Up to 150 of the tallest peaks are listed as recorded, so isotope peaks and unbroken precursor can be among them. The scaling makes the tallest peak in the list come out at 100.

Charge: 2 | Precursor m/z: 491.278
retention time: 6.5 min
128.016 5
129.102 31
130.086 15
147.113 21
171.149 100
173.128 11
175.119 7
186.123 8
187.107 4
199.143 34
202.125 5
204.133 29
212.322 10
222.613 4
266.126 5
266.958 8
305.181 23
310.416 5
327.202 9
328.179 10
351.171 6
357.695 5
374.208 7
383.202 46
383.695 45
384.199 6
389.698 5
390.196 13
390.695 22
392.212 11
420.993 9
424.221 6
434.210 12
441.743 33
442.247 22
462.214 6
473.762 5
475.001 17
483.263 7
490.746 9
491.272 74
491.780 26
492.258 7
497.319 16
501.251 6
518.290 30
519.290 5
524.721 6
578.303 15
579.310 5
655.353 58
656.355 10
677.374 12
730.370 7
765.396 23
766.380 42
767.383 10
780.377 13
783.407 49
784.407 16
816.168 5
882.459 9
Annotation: 147.113 [y1], 204.133 [y2], 305.181 [y3], 518.290 [y5], 655.353 [y6], 328.179 [y6 2+], 783.407 [y7], 392.212 [y7 2+], 441.743 [y8 2+], 199.143 [b2], 327.202 [b3], 578.303 [b5], 677.374 [b6], 129.102 [y1-H2O], 130.086 [y1-NH3], 186.123 [y2-H2O], 187.107 [y2-NH3], 765.396 [y7-H2O], 766.380 [y7-NH3], 383.202 [y7-H2O 2+], 383.695 [y7-NH3 2+], 171.149 [a2], 491.272 [precursor 2+], 266.126 [QH internal], 384.199 [y7-NH3 2+ 13C], 442.247 [y8 2+ 13C], 519.290 [y5 13C], 579.310 [b5 13C], 656.355 [y6 13C], 767.383 [y7-NH3 13C], 784.407 [y7 13C]
Proposed peptides:
* VVQHNVTGK: 99%
Mods: none
Share of listed intensity explained: 74%
Bond coverage: 8 of 8
Neutral mass: 980.541 Da
Order not shown by the fragments: none

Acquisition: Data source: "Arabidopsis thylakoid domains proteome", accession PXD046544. The biological material was derived from Arabidopsis thaliana. The sample: strain: Col-0; genotype: wild type; material: thylakoid stroma lamellae fraction. Proteins were proteolysed with trypsin. Instrument = Q Exactive; fragmentation = HCD.